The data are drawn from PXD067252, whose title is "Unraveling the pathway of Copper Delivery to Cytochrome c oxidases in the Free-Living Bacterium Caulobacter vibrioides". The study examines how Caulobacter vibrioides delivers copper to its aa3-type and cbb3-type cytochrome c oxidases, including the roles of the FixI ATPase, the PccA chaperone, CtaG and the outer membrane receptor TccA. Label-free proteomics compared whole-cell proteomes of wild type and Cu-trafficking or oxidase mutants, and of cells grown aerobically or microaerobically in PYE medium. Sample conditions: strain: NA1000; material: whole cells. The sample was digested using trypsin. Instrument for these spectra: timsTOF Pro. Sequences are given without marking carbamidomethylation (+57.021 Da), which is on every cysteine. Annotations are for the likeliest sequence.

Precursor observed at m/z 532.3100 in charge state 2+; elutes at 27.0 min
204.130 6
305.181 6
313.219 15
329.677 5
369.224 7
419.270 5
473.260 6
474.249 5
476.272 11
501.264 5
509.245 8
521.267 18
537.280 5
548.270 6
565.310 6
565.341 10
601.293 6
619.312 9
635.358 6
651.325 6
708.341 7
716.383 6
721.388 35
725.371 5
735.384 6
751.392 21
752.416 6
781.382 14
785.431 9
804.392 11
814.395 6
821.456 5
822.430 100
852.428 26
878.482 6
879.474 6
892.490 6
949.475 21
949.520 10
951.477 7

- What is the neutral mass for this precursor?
  The expression (m/z − 1.00728) × 2 evaluates to 1062.605 Da.

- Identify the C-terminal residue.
  It is lysine (K).

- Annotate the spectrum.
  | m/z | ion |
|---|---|
| 204.13 | y2 +GK |
| 305.18 | y3 +T |
| 565.34 | y5 +FL |
| 751.39 | y7 +GE |
| 822.43 | y8 +A |
| 313.22 | b3 +LKA |

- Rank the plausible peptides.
  LKAGEFLTGK 0.99